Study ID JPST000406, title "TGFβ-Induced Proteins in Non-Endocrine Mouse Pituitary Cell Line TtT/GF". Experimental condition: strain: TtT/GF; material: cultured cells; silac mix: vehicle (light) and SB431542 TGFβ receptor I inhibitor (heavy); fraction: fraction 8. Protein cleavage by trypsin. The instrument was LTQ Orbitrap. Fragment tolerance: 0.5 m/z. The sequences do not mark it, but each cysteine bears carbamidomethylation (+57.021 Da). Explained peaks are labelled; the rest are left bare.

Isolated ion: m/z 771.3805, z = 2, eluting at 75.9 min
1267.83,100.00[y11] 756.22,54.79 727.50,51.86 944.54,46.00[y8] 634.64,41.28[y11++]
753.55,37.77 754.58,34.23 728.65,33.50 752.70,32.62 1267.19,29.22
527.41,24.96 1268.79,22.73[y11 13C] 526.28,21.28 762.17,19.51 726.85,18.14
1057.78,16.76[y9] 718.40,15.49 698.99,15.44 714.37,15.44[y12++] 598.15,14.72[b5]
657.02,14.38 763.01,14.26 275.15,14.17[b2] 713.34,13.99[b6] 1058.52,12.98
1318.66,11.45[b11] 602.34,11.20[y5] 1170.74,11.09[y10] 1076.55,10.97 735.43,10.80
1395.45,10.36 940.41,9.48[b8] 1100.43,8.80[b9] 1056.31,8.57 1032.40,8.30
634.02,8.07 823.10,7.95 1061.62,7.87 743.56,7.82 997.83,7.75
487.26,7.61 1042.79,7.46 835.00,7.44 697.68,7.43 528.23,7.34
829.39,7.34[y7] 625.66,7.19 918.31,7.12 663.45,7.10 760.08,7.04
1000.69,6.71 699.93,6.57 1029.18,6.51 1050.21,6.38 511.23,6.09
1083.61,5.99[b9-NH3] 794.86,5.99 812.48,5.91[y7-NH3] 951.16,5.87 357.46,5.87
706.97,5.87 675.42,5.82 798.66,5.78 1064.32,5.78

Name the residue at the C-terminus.
Lysine (K)

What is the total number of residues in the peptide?
Number of residues: 13.

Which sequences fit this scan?
NCPLIDNICAFAK[+6.0201] (confidence 99%)

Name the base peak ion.
Ion: y11. m/z: 1267.83. Corresponds to the last 11 residues (PLIDNICAFAK), charge 1+.

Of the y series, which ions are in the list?
y5, y7, y8, y9, y10, y11 and y12.

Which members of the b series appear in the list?
b2, b5, b6, b8, b9 and b11.

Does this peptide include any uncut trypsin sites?
It has none.